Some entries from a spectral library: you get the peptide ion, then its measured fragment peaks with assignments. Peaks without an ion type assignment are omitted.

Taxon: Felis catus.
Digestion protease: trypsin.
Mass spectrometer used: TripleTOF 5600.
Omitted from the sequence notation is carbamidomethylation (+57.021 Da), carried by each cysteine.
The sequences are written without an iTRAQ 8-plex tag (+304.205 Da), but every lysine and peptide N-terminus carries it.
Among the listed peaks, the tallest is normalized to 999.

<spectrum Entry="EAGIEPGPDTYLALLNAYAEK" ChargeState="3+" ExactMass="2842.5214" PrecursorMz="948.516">
<mz_values>136.0756 305.2128 367.1628 434.2536 451.3237 505.2966 562.3057 580.3507 631.2670 647.3975 651.4051 675.3940 804.4362 814.4599 940.5131 958.5071 999.5587 1112.6366 1253.6270 1271.6298 1416.7079 1434.7031 1547.8157</mz_values>
<intensity_values>167 47 83 124 137 40 124 62 49 60 94 186 999 156 49 135 73 44 49 53 66 68 37</intensity_values>
<annotation>"Imm-Y" "cleaved tag" "internal PGPD" "b1" "y1" "b2" "b3" "y2" "internal PGPDTY" "a4" "y3" "b4" "b5" "y4" "b7-H2O" "b7" "y6" "y7" "b10-H2O" "b10" "b11-H2O" "b11" "b12"</annotation>
</spectrum>
Conf.: near certain

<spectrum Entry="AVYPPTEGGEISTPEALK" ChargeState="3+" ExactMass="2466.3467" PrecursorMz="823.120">
<mz_values>199.1071 227.1020 305.2101 328.1455 376.2467 425.2000 431.2654 447.3185 451.3087 475.3140 539.2458 564.3970 638.3746 735.4364 764.4755 915.5159 933.5278 1176.6119 1305.6501</mz_values>
<intensity_values>114 146 102 42 369 65 50 78 261 375 107 117 999 44 67 68 75 58 146</intensity_values>
<annotation>"internal PT" "internal PE" "cleaved tag" "internal PTE" "b1" "internal PPTE" "y5++" "a2" "y1" "b2" "internal PPTEGG" "y2" "b3" "b4" "y4" "b6-H2O" "b6" "b9" "b10"</annotation>
</spectrum>
Conf.: near certain

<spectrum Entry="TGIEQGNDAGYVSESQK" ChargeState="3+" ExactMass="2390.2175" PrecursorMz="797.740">
<mz_values>136.0756 217.0798 258.1077 305.2132 406.2631 415.1574 451.3104 463.2742 576.3726 579.3768 666.4006 705.4033 795.4419 833.4730 864.4786 882.4713 890.4839 981.5330 1004.5465 1101.5444 1119.5615 1190.6018 1201.6222 1230.6105 1247.6039 1410.6718</mz_values>
<intensity_values>999 125 106 134 134 163 658 358 574 154 689 949 123 490 137 559 212 313 174 221 211 352 288 106 986 144</intensity_values>
<annotation>"Imm-Y" "internal SE" "internal EQ" "cleaved tag" "b1" "internal QGND" "y1" "b2" "b3" "y2" "y3" "b4" "y4" "b5" "y5-H2O" "y5" "b6" "y6" "b7" "b8-H2O" "b8" "b9" "y8" "b10-NH3" "b10" "b11"</annotation>
</spectrum>
Conf.: near certain

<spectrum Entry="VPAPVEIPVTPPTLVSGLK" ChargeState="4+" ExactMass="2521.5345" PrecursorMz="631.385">
<mz_values>305.2094 376.2843 404.2747 409.2433 451.3147 494.2589 501.3217 564.3912 572.3583 593.3268 607.3425 621.4283 669.4105 708.4421 768.4905 807.5140 897.5433 1010.6165 1118.6993 1215.7391</mz_values>
<intensity_values>185 100 999 94 399 130 43 51 608 47 49 91 51 268 61 52 148 90 46 83</intensity_values>
<annotation>"cleaved tag" "a1" "b1" "internal PPTL" "y1" "internal PAPVE" "b2" "y2" "b3" "internal PVTPPT" "internal PAPVEI" "y3" "b4" "y4" "b5" "y5" "b6" "b7" "y8" "y9"</annotation>
</spectrum>
Conf.: near certain

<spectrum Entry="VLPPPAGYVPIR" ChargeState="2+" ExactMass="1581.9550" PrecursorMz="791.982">
<mz_values>136.0749 175.1185 305.2101 368.2225 376.2845 404.2801 489.3682 517.3644 775.4360 872.5150 952.5399 969.5539 1049.5818 1066.5898 1179.6956</mz_values>
<intensity_values>127 115 307 66 119 929 113 566 70 97 116 240 80 999 354</intensity_values>
<annotation>"Imm-Y" "y1" "cleaved tag" "y3-NH3" "a1" "b1" "a2" "b2" "y7" "y8" "y9-NH3" "y9" "y10-NH3" "y10" "y11"</annotation>
</spectrum>
Conf.: near certain

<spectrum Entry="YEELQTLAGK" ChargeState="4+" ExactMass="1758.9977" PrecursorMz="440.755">
<mz_values>101.0704 136.0765 305.2119 451.3212 468.2741 508.3449 569.3279 579.3818 597.3162 692.4576 698.3651 708.3477 726.3647 793.5048 839.4329 1050.5417</mz_values>
<intensity_values>104 999 561 602 861 506 119 367 974 119 235 130 991 104 176 104</intensity_values>
<annotation>"Imm-Q" "Imm-Y" "cleaved tag" "y1" "b1" "y2" "a2" "y3" "b2" "y4" "a3" "b3-H2O" "b3" "y5" "b4" "b6-H2O"</annotation>
</spectrum>
Conf.: near certain